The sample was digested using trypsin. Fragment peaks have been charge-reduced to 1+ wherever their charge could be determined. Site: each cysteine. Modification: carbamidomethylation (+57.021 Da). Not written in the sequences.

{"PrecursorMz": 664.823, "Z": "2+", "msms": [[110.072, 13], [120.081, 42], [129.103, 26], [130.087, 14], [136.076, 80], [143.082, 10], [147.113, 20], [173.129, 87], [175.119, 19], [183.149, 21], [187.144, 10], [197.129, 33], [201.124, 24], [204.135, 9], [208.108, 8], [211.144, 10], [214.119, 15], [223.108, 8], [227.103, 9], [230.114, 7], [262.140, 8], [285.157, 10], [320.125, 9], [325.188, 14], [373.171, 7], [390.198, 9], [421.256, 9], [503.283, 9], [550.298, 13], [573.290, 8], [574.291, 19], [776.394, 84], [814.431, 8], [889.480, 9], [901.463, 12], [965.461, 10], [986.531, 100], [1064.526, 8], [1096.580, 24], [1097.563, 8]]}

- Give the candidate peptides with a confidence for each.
  SLYSDLM(ox)IQDK
Conf.: firm

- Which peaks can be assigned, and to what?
  y1 147.11; y2 262.14; y3 390.20; y4 503.28; y8 965.46; b2 201.12; y1-H2O 129.10; y1-NH3 130.09; y3-NH3 373.17; y7-CH4SO 814.43; y8-CH4SO 901.46; y9-CH4SO 1064.53; a2 173.13; immonium Y 136.08

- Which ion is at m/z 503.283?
  m/z 503.283 is identified as y4, representing the last 4 residues (IQDK), charge 1+.

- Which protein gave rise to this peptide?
  Alpha-2-macroglobulin receptor-associated protein isoform X1 (LOC118269690, A0A9R0D5F7, Spodoptera frugiperda), residues 67 to 77; number of other genes with the same peptide: 2.

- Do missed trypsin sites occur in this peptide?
  None present.